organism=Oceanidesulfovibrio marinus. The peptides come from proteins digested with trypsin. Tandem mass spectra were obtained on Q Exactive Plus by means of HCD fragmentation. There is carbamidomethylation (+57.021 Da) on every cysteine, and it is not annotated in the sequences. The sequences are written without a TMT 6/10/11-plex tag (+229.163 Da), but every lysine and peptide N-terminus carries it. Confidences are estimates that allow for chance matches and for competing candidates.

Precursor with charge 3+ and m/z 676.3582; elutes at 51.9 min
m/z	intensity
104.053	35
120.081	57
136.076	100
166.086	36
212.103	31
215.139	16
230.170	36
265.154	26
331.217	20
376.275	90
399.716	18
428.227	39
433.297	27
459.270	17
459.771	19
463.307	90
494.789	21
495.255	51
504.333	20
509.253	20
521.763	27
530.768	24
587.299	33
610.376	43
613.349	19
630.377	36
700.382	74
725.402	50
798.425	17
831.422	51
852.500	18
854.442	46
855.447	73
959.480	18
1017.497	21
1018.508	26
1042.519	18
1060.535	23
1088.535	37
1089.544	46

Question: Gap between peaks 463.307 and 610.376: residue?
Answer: Between the peaks lies a gap of 147.069, matching phenylalanine (F), for which the residue mass is 147.068.

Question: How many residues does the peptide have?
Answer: It contains 13 residues.

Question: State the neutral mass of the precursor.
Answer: The neutral mass is 2026.053 Da, from (m/z − 1.00728) × 3.

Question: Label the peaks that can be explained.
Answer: 104.053 [imm(M)], 120.081 [imm(F)], 215.139 [internal TL], 230.170 [tag ion], 376.275 [y1], 463.307 [y2], 587.299 [b3], 610.376 [y3], 700.382 [b4], 725.402 [y4], 831.422 [b5], 854.442 [y5], 959.480 [b6], 1042.519 [b7-H2O], 1060.535 [b7]

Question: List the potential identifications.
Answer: NDQLMQTLEN[+0.9840]FSK
Estimated confidence: almost certain, 99%

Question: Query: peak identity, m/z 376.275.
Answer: The signal at m/z 376.275 is annotated y1: the last residue (K), charge 1+.

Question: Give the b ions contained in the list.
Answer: b3, b4, b5, b6 and b7.

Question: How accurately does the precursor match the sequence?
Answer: m/z calculated: 676.3555. Resulting error: +4.0 ppm.

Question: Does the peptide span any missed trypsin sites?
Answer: Missed sites: 0.